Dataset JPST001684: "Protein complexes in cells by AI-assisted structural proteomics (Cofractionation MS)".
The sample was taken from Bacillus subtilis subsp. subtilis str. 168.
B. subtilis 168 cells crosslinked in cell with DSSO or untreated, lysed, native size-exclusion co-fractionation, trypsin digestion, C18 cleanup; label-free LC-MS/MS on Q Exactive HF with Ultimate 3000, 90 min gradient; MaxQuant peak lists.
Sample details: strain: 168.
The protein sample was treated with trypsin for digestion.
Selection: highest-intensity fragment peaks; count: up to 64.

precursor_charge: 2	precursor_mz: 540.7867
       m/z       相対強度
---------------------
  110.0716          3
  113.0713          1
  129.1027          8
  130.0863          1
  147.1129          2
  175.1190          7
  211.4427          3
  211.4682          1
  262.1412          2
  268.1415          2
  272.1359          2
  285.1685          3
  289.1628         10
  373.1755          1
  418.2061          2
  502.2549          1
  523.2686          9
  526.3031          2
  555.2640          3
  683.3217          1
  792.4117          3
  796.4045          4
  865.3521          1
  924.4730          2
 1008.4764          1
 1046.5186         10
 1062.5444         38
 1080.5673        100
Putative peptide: QRLQHENR - 0.99
Calculated mass: 1079.5584 Da | Precursor error: +0.4 ppm | Intensity explained: 64% | Bond coverage: 6 of 7 | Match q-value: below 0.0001 | Precursor neutral mass: 1079.559 Da | Order taken from the database: Q1-R2
Ion assignments: [(110.0716, "immonium H"), (175.1190, "y1"), (268.1415, "b2-NH3"), (272.1359, "y2-NH3"), (285.1685, "b2"), (289.1628, "y2"), (418.2061, "y3"), (526.3031, "b4"), (555.2640, "y4"), (683.3217, "y5"), (792.4117, "b6"), (796.4045, "y6"), (1080.5673, "precursor")]